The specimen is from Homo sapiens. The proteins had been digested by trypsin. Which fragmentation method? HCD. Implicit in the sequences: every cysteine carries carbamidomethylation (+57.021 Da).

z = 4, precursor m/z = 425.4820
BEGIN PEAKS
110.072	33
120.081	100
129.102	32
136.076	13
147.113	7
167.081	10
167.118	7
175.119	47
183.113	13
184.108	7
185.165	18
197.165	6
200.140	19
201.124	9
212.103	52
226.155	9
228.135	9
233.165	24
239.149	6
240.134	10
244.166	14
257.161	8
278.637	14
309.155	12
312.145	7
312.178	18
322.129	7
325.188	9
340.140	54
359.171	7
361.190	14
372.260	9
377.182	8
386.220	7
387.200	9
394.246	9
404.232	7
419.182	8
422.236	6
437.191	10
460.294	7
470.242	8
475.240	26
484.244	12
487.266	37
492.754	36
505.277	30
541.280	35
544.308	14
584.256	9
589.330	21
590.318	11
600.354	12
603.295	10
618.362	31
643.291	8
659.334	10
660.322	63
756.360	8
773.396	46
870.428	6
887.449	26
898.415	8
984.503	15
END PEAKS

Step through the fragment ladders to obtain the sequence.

For precursor m/z 425.4820 and charge 4+: neutral mass 1697.899 Da.

The y series goes from the C-terminus, and its starting value is water plus a proton (19.018):
y1 175.119: +156.101 = R
y2 312.178: +137.059 = H
y3 475.240: +163.062 = Y
y4 603.295: +128.055 = Q
y5 660.322: +57.027 = G
y7 887.449: +227.127 = maybe A + R, or L/I + N, or Q + V; order not shown
y8 984.503: +97.054 = P
Whole peptide (MH+) minus the last y ion: 714.40 = a gap (residues unknown)

b series, reading in from the N-terminus, initial value a proton (1.007):
b2 257.161: +256.154 = maybe K + Q; order not shown
b3 404.232: +147.071 = F
b4 505.277: +101.045 = T
b5 618.362: +113.085 = L/I

Given the precursor mass, the b ion at 618.362 and the y ion at 984.503 break bonds that are 97.05 apart: P

Sequence with mass gaps: (256.154 Da)FTLPP(227.127 Da)GQYHR. L stands for leucine or isoleucine, which have the same mass.

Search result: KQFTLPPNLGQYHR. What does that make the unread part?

256.154: KQ, 256.154 by calculation
227.127: NL, 227.127 by calculation
Its calculated mass is 1697.900 Da, and the precursor gives 1697.899.

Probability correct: 0.99
Explained peaks: 110.07 [imm. H], 120.08 [b2-H2O++], 136.08 [imm. Y], 175.12 [y1], 184.11 [int PN-CO], 200.14 [int NL-CO], 212.10 [int PN], 228.14 [int NL], 239.15 [b2-H2O], 240.13 [b2-NH3], 257.16 [b2], 309.16 [int PPN], 312.18 [y2], 325.19 [int PNL], 359.17 [int QFT-H2O], 361.19 [y9+++], 377.18 [int QFT], 386.22 [b3-H2O], 404.23 [b3], 475.24 [y3], 484.24 [y8-NH3++], 487.27 [b4-H2O], 492.75 [y8++], 505.28 [b4], 541.28 [y9++], 600.35 [b5-H2O], 603.30 [y4], 618.36 [b5], 643.29 [y5-NH3], 660.32 [y5], 870.43 [y7-NH3], 887.45 [y7], 984.50 [y8]